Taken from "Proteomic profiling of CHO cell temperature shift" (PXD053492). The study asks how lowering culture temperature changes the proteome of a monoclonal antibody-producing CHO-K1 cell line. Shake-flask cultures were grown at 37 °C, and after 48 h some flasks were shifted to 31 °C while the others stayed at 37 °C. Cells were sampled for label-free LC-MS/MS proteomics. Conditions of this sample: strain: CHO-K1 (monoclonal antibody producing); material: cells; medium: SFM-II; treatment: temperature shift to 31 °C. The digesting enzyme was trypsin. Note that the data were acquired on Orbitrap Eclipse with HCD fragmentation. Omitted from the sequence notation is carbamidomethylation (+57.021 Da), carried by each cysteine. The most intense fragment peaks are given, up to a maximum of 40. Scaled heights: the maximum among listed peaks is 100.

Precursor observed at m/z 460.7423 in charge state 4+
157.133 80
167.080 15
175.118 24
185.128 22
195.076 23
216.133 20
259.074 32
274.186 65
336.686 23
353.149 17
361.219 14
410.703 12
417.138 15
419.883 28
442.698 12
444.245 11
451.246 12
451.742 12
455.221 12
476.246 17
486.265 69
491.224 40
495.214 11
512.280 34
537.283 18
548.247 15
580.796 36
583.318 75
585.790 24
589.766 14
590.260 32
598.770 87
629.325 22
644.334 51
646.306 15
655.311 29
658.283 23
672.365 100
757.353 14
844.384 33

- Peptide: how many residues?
  18 residues.

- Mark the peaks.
  175.118 y1, 361.219 y3, 476.246 y4, 672.365 y6, 336.686 y6++, 444.245 y8++, 537.283 y10++, 580.796 y11++, 629.325 y12++, 419.883 y12+++, 512.280 b5, 583.318 b6, 455.221 internal-PQSAA

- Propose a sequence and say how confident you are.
  KPQSAAPSADSKPVDVSR
Conf.: very high